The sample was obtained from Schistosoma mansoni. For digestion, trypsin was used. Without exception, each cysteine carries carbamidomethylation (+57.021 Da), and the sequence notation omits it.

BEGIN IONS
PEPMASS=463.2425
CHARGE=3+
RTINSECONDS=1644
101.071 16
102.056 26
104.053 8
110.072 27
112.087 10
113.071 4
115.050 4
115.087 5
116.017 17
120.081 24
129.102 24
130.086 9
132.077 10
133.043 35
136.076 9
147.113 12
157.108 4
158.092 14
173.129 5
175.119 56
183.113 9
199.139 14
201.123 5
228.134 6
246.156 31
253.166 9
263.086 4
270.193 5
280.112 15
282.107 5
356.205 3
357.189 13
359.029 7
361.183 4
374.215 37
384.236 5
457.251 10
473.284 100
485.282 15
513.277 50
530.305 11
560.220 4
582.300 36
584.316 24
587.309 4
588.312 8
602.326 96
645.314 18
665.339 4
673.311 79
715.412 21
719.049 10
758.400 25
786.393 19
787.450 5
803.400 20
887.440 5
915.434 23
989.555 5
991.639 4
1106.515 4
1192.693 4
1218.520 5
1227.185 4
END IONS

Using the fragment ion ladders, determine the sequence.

With a charge of 3+, the precursor at m/z 463.2425 amounts to 1386.706 Da as a neutral molecule.

Reading from the C-terminal end, the y series starts at water plus a proton (19.018):
y1 175.119: +156.101 = R
y2 246.156: +71.037 = A
y3 374.215: +128.059 = Q
y4 473.284: +99.069 = V
y5 602.326: +129.042 = E
y6 715.412: +113.086 = L/I
Last y ion to MH+: 672.30 = an unread stretch

b fragments, read from the N-terminus, starting with one proton (1.007):
b2 270.193: +269.186 = tentatively L/I + R, order unknown
b3 384.236: +114.043 = N
b4 513.277: +129.041 = E
b5 673.311: +160.034 = C(+57.02)
b6 786.393: +113.082 = L/I
b7 915.434: +129.041 = E

What the steps support is [269.186]NECLEVQAR; they leave the rest open. L = Leu or Ile.

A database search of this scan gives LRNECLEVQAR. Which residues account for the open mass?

- LR: calculated 269.185, observed 269.186
Peptide mass: 1386.704 Da (calculated).

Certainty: almost certain, 99%
Matched peaks:
- 101.071: Imm-Q
- 102.056: Imm-E
- 112.087: Imm-R-NH3
- 133.043: Imm-C(cam)
- 157.108: y1-H2O
- 158.092: y1-NH3
- 175.119: y1
- 228.134: internal-VQ
- 246.156: y2
- 253.166: b2-NH3
- 270.193: b2
- 356.205: y3-H2O
- 357.189: y3-NH3
- 374.215: y3
- 384.236: b3
- 473.284: y4
- 485.282: a4
- 513.277: b4
- 584.316: y5-H2O
- 602.326: y5
- 645.314: a5
- 673.311: b5
- 715.412: y6
- 758.400: a6
- 786.393: b6
- 887.440: a7
- 915.434: b7